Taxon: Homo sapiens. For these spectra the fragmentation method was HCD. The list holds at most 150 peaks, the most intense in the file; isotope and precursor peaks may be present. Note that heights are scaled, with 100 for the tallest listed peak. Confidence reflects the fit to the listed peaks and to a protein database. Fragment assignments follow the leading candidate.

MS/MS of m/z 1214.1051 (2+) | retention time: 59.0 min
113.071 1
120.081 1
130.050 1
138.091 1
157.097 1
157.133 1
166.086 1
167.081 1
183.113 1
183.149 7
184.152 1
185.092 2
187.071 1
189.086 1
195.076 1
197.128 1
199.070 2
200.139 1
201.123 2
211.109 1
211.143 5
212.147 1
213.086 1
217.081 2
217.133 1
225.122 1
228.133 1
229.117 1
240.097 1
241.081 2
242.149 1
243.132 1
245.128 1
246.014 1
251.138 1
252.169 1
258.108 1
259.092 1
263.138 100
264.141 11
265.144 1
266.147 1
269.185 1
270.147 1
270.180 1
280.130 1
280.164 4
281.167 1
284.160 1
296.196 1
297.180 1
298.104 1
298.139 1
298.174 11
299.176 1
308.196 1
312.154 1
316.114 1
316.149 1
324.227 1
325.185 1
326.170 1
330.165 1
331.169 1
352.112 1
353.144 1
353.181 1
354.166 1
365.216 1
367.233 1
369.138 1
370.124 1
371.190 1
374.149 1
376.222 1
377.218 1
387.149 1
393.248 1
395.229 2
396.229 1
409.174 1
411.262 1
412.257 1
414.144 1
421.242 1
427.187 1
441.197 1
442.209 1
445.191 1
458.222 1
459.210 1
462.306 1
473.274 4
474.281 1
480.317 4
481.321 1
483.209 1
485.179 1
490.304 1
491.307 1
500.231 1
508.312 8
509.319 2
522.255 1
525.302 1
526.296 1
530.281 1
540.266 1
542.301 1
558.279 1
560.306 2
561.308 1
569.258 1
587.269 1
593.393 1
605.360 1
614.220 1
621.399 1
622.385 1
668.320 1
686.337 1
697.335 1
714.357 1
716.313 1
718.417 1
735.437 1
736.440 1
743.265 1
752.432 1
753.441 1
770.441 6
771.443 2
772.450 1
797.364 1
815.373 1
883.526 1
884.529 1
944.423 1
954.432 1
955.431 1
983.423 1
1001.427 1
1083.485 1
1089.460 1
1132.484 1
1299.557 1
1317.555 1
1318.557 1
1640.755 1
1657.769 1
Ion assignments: y(2) 263.138, y(2) iso1 264.141, int PLS 298.174, int PLSPI 508.312, int LP-CO 183.149, y(7) 770.441, int LP 211.143, int PLS-H2O 280.164, y(4) 473.274, y(7) iso1 771.443, y(5) 560.306, int SE 217.081, int PLSP 395.229, int PLSPI iso1 509.319, int SP 185.092, int SE-H2O 199.070, int EE-H2O 241.081, a(2) 201.123, int SEL 330.165, y(1) 166.086, y(3) 376.222, int PLS iso1 299.176, b(3)-H2O 298.139, y(8) 883.526, b(2)-H2O 211.109, int QE 258.108, int SP-CO 157.097, y(2) iso2 265.144, int LQ 242.149, y(4) iso1 474.281, b(5)-H2O 540.266, int QEE 387.149, y(5) iso1 561.308, b(2) 229.117, y(7)-H2O 752.432, b(4) 445.191, b(6) 686.337, F immonium 120.081, int IN 228.133, int EL 243.132, int PLSPIP 605.360, int NLP 325.185, int SEL-H2O 312.154, b(7)-H2O 797.364, int ELQ 371.190, y(8) iso1 884.529, int LP-CO iso1 184.152, int PLS-H2O iso1 281.167, b(12)-H2O 1299.557, b(12) 1317.555, int EL-H2O 225.122, y(7) iso2 772.450, int PLSP iso1 396.229, int SE-CO 189.086, int SP-H2O 167.081, b(5) 558.279, int QE-H2O 240.097, int EG 187.071, b(8) 944.423, b(15) 1657.769, int LP iso1 212.147, b(7) 815.373, b(15)-NH3 1640.755, int QEE-H2O 369.138, int PIP 308.196, b(6)-H2O 668.320, int EE 259.092, int SELQ 458.222, b(9)-H2O 983.423, int EEG-H2O 298.104, a(5) 530.281, int AINL 412.257, int ELQ-H2O 353.181, int ELQE 500.231, b(12) iso1 1318.557, int LPL 324.227, b(3) 316.149, int IN-CO 200.139, b(10) 1132.484, int SEL iso1 331.169, y(7)-H2O iso1 753.441, int EEG 316.114, y(2)-H2O 245.128, int GMNA 374.149, y(2) iso3 266.147
Leading candidate: EVSELQEEGMNAINLPLSPIPF, high, 90%
Formula: C108H171N25O36S; Calculated monoisotopic mass: 2426.2039 Da; Share of listed intensity explained: 85%; Backbone bonds with an ion: 16 of 21; Source protein: Alpha-parvin (PARVA, Q9NVD7); Protein positions: 45-66; Organism: Homo sapiens; Order not shown by the fragments: E1-V2, G9-M10, N11-A12, I13-N14, P16-L17